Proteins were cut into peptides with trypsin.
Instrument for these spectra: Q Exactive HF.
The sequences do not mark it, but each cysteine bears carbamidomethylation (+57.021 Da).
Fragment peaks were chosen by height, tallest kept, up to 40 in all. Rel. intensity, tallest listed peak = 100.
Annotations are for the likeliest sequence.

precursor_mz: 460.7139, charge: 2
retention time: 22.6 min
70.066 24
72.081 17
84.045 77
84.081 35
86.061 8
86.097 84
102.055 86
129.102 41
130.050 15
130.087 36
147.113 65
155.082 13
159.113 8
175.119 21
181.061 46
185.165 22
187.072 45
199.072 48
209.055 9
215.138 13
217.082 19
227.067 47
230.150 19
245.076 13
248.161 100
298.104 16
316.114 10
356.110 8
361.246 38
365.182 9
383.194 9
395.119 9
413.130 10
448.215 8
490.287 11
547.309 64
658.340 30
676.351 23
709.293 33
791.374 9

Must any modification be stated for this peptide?
No.

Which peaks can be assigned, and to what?
84.045 imm E-18, 84.081 imm K-17, 86.097 imm L/I, 102.055 a_1, 129.102 y_1-18, 130.087 y_1-17, 147.113 y_1, 187.072 int. EG, 215.138 int. IT, 217.082 a_2, 227.067 b_2-18, 230.150 y_2-18, 245.076 b_2, 248.161 y_2, 298.104 int. EGE-18, 316.114 int. EGE, 356.110 b_3-18, 361.246 y_3, 413.130 b_4-18, 490.287 y_4, 547.309 y_5, 658.340 y_6-18, 676.351 y_6, 791.374 y_7

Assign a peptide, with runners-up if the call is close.
EDEGEITK (confidence 0.99)